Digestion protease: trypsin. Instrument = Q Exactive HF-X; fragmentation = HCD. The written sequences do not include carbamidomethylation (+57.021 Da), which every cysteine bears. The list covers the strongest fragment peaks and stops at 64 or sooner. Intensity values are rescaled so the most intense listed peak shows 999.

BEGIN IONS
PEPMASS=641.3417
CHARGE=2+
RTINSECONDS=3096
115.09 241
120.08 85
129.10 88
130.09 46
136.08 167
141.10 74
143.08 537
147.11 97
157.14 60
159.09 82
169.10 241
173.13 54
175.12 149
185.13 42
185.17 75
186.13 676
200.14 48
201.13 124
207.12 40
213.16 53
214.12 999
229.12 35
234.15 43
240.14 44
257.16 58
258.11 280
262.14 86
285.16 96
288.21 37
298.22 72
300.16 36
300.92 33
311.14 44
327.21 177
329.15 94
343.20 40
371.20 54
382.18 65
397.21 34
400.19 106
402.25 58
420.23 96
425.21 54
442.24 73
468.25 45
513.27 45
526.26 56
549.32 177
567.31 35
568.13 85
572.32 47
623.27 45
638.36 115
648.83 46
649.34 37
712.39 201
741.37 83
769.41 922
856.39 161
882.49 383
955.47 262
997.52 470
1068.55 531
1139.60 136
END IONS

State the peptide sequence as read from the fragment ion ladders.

At charge 2+, a precursor m/z of 641.3417 gives a neutral mass of 1280.669 Da.

y ladder, read from the C-terminal end, beginning with water plus a proton (19.018):
y1 175.12: +156.10 = R
y2 288.21: +113.09 = L/I
y3 402.25: +114.04 = N
y4 549.32: +147.07 = F
y5 712.39: +163.07 = Y
y6 769.41: +57.02 = G
y7 882.49: +113.08 = L/I
y8 997.52: +115.03 = D
y9 1068.55: +71.03 = A
y10 1139.60: +71.05 = A
Delta mass, final y ion to intact peptide (MH+): 142.08 = possibly A + A

b series from the N-terminal end, starting value H+ (1.007):
b2 143.08: +142.07 = possibly A + A
b3 214.12: +71.04 = A
b4 285.16: +71.04 = A
b5 400.19: +115.03 = D
b6 513.27: +113.08 = L/I

Putting the steps together: <142.07>AADLGYFNLR. This is not a full sequence. Leu and Ile weigh the same, so both are written L.

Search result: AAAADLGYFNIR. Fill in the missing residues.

The gap of 142.07 is AA, calculated 142.074.
Total: 1280.651 Da calculated, 1280.669 Da from the precursor.

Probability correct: 0.99
Peak assignments: 175.12 = y1; 288.21 = y2; 402.25 = y3; 549.32 = y4; 712.39 = y5; 769.41 = y6; 882.49 = y7; 997.52 = y8; 1068.55 = y9; 1139.60 = y10; 143.08 = b2; 214.12 = b3; 285.16 = b4; 400.19 = b5; 513.27 = b6; 382.18 = b5-18; 115.09 = a2; 186.13 = a3; 257.16 = a4; 201.13 = int DL-28; 229.12 = int DL; 258.11 = int AAD; 300.16 = int ADL; 329.15 = int AAAD; 371.20 = int AADL; 120.08 = F immonium; 136.08 = Y immonium
Probable co-eluting peptide: NVIVDSSFWSK, charge 2, m/z 641.33; its peaks: 147.11 = y1; 234.15 = y2; 327.21 = b3; 420.23 = y3; 741.37 = y6; 856.39 = y7; 955.47 = y8